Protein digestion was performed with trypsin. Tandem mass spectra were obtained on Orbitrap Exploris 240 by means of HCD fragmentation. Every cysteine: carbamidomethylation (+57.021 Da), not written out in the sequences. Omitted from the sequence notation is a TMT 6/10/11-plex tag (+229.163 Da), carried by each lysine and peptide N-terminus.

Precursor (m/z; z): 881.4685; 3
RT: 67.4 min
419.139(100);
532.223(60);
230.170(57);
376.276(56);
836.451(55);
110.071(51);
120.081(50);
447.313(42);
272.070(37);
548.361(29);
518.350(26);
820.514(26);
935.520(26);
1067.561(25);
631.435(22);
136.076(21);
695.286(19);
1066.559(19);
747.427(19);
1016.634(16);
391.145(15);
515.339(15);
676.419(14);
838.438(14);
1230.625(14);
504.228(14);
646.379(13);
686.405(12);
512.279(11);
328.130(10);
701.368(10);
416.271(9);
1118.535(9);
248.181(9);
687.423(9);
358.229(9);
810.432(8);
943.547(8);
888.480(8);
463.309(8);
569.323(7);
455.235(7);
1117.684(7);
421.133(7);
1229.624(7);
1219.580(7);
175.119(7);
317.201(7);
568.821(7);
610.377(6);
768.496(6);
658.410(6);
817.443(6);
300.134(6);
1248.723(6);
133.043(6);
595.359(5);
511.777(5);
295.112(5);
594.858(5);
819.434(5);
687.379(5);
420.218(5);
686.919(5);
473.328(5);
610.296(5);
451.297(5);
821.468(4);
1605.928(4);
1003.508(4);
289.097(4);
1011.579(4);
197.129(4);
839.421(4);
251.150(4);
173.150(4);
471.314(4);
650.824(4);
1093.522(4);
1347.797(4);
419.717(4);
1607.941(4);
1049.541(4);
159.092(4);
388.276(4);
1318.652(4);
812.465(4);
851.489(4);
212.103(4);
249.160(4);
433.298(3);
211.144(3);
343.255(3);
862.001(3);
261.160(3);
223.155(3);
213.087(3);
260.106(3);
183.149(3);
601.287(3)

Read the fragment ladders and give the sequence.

Precursor neutral mass is 2641.384 Da (m/z 881.4685, charge state 3+).

y series | from C-terminus | start H2O + H+ (19.018):
y1 376.276: +357.258 = K(+229.16)
y2 447.313: +71.037 = A
y3 518.350: +71.037 = A
y4 631.435: +113.085 = L/I
y5 768.496: +137.061 = H
y7 1011.579: +243.083 = a gap consistent with D + Q, or E + N, or G + W
From the last y ion to the intact peptide (MH+): 1630.81 = a gap, left open

b series, read from the N-terminus, starting from a proton (1.007):
b1 358.229: +357.222 = Q with the terminal +229.16
b2 471.314: +113.085 = L/I
b4 686.405: +215.091 = a gap consistent with N + T, or Q + S
b5 817.443: +131.038 = M
b6 888.480: +71.037 = A
b7 1003.508: +115.028 = D
b8 1118.535: +115.027 = D
b9 1219.580: +101.045 = T
b10 1318.652: +99.072 = V

Across the two ladders, b 1318.652 to the complement of y 1011.579: 313.17 = a gap, left open

These singly charged ions give only part of the sequence: QL<215.091>MADDTV<313.17><243.083>HLAAK. Mass does not tell L from I, so L stands for either.

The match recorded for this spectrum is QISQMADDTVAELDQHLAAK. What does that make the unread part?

215.091 Da is SQ, whose residues add up to 215.091.
313.17 Da is AEL, whose residues add up to 313.164.
243.083 Da is DQ, whose residues add up to 243.086.
Total: 2641.379 Da calculated, 2641.384 Da from the precursor.

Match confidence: 99%
Peak identities: 110.071 -> Imm-H, 230.170 -> whole tag, 358.229 -> b1+, 376.276 -> y1+, 447.313 -> y2+, 471.314 -> b2+, 518.350 -> y3+, 631.435 -> y4+, 658.410 -> a4+, 686.405 -> b4+, 768.496 -> y5+, 817.443 -> b5+, 888.480 -> b6+, 1003.508 -> b7+, 1011.579 -> y7+, 1118.535 -> b8+, 1219.580 -> b9+, 1318.652 -> b10+